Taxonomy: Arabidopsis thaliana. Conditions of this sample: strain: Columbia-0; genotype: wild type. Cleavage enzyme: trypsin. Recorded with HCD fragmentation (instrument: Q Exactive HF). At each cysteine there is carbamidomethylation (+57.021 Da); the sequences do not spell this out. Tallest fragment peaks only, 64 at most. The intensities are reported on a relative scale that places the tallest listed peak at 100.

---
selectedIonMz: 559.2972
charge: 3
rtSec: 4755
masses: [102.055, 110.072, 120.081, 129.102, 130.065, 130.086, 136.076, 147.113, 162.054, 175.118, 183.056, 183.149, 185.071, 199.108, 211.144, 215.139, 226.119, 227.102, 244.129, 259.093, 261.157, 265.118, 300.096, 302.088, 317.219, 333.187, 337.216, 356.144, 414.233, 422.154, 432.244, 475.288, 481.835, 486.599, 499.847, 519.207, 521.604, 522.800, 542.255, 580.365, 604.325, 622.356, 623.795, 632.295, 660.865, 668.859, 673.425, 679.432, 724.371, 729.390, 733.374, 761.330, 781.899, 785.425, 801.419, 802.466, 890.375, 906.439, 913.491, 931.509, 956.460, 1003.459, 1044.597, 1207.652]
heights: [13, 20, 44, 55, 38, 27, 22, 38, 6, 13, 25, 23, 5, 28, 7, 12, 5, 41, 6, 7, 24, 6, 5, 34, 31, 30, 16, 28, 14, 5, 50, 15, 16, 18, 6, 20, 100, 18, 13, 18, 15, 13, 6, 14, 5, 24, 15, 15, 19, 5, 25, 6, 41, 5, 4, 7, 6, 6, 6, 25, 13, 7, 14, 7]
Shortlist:
1) LPEEYLEELKN[+0.9840]GLK - very strong, 99%
PTMs: deamidation on N11 | Formula: C76H122N16O26 | Theoretical neutral mass: 1674.8716 Da | Mass error: -1.1 ppm | Explained intensity: 56%
Annotation: [(102.055, "E immonium"), (129.102, "y1-H2O"), (130.086, "y1-NH3"), (136.076, "Y immonium"), (147.113, "y1"), (183.149, "a2"), (211.144, "b2"), (317.219, "y3"), (337.216, "y6^2"), (356.144, "internal PEE"), (414.233, "y4-H2O"), (422.154, "internal EEY"), (432.244, "y4"), (519.207, "internal PEEY"), (521.604, "y13^3"), (522.800, "y9^2"), (632.295, "b5"), (668.859, "y11^2"), (673.425, "y6"), (724.371, "y12-H2O^2"), (733.374, "y12^2"), (761.330, "internal PEEYLE"), (781.899, "y13^2"), (802.466, "y7"), (913.491, "y8-H2O"), (931.509, "y8"), (1003.459, "b8"), (1044.597, "y9"), (1207.652, "y10")]